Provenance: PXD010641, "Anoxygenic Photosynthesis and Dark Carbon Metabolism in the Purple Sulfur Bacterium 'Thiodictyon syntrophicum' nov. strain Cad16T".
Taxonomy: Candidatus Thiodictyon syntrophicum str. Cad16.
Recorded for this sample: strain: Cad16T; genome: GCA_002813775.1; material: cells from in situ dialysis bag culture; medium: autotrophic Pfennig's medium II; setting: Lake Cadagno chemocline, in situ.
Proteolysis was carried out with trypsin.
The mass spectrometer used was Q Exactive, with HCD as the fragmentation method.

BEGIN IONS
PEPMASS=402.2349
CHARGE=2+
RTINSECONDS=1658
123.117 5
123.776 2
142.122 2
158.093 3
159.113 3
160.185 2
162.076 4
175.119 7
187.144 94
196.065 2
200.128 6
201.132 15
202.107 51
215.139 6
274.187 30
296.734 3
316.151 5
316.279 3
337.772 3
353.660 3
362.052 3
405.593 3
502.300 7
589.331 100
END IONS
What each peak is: 175.119 y(1) | 274.187 y(2) | 502.300 y(4) | 589.331 y(5) | 215.139 b(2) | 158.093 y(1)-NH3 | 187.144 a(2) | 316.151 SVE internal
Match: TISVEVR
Estimated probability: 0.95
Mods: none | Theoretical neutral mass: 802.4549 Da | Precursor mass error: +0.5 ppm | Explained intensity: 69% | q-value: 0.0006 | Protein's organism: Candidatus Thiodictyon | Measured neutral mass: 802.455 Da | Order taken from the database: T1-I2, V4-E5